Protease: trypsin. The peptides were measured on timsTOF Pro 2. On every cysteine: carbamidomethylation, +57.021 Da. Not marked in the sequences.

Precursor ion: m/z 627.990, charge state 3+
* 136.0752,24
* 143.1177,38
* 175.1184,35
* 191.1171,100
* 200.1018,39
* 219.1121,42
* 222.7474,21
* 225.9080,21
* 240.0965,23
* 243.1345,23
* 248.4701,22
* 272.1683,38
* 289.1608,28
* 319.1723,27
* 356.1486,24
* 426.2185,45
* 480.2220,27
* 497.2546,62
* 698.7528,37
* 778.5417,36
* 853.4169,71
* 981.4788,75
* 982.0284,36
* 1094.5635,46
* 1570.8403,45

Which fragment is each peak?
y1 175.12, y2 289.16, y3 426.22, y4 497.25, y7 853.42, y8 981.48, y9 1094.56, b2 219.11, y4-NH3 480.22, a2 191.12, int. AQ 200.10, int. LE 243.13

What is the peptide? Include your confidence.
FAAQLEQLQENIAHNR
Assignment confidence: 99%
Alternatives: none

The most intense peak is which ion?
Peak m/z 191.1171 -> a2: the first 2 residues (FA), charge 1+, minus CO.

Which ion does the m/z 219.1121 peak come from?
m/z 219.1121 is due to b2, that is, the first 2 residues (FA), charge 1+.